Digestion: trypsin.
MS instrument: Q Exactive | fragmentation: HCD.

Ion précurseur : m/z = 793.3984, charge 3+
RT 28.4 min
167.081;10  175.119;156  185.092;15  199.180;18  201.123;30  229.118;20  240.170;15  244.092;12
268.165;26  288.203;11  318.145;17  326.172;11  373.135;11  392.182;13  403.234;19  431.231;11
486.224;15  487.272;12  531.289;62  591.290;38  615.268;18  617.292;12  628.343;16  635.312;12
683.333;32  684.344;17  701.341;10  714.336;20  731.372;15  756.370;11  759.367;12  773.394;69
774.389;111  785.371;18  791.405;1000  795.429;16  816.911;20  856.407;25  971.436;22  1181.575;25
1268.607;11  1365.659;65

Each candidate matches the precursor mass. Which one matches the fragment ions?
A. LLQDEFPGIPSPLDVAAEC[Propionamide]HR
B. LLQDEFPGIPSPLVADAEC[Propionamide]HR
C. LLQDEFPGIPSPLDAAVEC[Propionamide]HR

C.

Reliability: 99%
Peak identities:
175.119,y1
486.224,y3
615.268,y4
714.336,y5
785.371,y6
856.407,y7
971.436,y8
1181.575,y10
591.290,y10 2+
1268.607,y11
1365.659,y12
683.333,y12 2+
816.911,y15 2+
199.180,a2
268.165,PGI internal
326.172,PLD internal
373.135,QDE internal